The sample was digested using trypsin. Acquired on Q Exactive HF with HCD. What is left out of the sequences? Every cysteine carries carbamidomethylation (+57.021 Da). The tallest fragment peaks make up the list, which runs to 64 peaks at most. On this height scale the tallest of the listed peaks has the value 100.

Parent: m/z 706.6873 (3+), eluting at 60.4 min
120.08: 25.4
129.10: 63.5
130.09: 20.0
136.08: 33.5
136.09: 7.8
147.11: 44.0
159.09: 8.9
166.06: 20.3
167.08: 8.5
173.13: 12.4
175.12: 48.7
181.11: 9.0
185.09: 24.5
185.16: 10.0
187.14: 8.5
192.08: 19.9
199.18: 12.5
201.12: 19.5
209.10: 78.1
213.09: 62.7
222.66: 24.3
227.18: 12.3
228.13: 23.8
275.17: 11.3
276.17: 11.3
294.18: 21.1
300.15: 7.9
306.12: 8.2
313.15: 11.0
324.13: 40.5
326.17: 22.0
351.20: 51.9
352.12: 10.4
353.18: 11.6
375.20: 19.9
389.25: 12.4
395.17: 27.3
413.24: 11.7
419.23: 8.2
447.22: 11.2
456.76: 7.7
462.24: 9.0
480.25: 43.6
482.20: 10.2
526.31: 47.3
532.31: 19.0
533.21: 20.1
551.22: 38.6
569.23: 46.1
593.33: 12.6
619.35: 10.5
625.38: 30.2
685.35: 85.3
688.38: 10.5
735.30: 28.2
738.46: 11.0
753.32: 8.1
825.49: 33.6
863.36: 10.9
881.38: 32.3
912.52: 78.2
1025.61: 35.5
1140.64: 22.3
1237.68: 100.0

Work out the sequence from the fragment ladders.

A precursor at m/z 706.6873 with charge 3+ means a neutral mass of 2117.040 Da.

Reading the y ions from the C-terminus, with water plus a proton (19.018) as the start:
y1 175.12: +156.10 = R
y2 276.17: +101.05 = T
y3 389.25: +113.08 = L/I
y4 526.31: +137.06 = H
y5 625.38: +99.07 = V
y6 738.46: +113.08 = L/I
y7 825.49: +87.03 = S
y8 912.52: +87.03 = S
y9 1025.61: +113.09 = L/I
y10 1140.64: +115.03 = D
y11 1237.68: +97.04 = P
The last y ion falls 880.37 short of MH+, which corresponds to an unassigned stretch

b series from the N-terminal end, starting value H+ (1.007):
b2 209.10: +208.09 = maybe A + H; order not shown
b3 324.13: +115.03 = D
b4 395.17: +71.04 = A
b5 482.20: +87.03 = S
b6 569.23: +87.03 = S
b8 753.32: +184.09 = maybe P + S; order not shown
b9 881.38: +128.06 = Q

From these steps alone: [gap 208.09]DASS[gap 184.09]QPDLSSLVHLTR. L is written for L/I.

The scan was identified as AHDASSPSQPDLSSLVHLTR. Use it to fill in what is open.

The gap of 208.09 is AH, calculated 208.096.
The gap of 184.09 is PS, calculated 184.085.
Its calculated mass is 2117.050 Da, and the precursor gives 2117.040.

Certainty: 99%
Annotated peaks: 175.12 [y1], 276.17 [y2], 389.25 [y3], 526.31 [y4], 625.38 [y5], 738.46 [y6], 825.49 [y7], 413.24 [y7^2+], 912.52 [y8], 456.76 [y8^2+], 1025.61 [y9], 1140.64 [y10], 1237.68 [y11], 619.35 [y11^2+], 209.10 [b2], 324.13 [b3], 395.17 [b4], 482.20 [b5], 569.23 [b6], 753.32 [b8], 881.38 [b9], 306.12 [b3-18], 551.22 [b6-18], 735.30 [b8-18], 863.36 [b9-18], 181.11 [a2], 167.08 [int. SP-18], 173.13 [int. LS-28], 185.09 [int. SP], 201.12 [int. LS], 213.09 [int. PD], 313.15 [int. PSQ], 326.17 [int. PDL]